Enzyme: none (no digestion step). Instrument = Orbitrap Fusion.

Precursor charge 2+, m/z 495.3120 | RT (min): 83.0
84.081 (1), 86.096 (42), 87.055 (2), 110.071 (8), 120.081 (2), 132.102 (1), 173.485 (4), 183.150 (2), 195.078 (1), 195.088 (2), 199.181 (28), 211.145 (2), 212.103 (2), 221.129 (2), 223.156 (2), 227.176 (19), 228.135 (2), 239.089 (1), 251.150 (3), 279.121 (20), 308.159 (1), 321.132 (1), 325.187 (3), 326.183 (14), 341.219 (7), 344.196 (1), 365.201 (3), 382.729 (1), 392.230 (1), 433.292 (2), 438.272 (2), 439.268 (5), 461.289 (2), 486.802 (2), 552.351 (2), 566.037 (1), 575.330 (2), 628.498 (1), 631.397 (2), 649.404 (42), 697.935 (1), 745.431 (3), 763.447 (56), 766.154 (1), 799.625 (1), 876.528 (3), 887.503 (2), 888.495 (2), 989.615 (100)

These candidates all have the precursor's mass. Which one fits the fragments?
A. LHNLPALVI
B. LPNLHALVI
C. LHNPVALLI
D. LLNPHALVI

Option: D; peptide: LLNPHALVI. Compare the matched b and y ions: 4 for A, 7 for B, 4 for C and 9 for D.

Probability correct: 99%
Assigned peaks: 86.096 immonium L/I; 87.055 immonium N; 110.071 immonium H; 132.102 y1; 199.181 a2; 212.103 int(NP); 227.176 b2; 228.135 int(LN); 325.187 int(LNP); 341.219 b3; 438.272 b4; 486.802 prec-NH3²⁺; 552.351 y5; 575.330 b5; 649.404 y6; 763.447 y7; 876.528 y8; 989.615 prec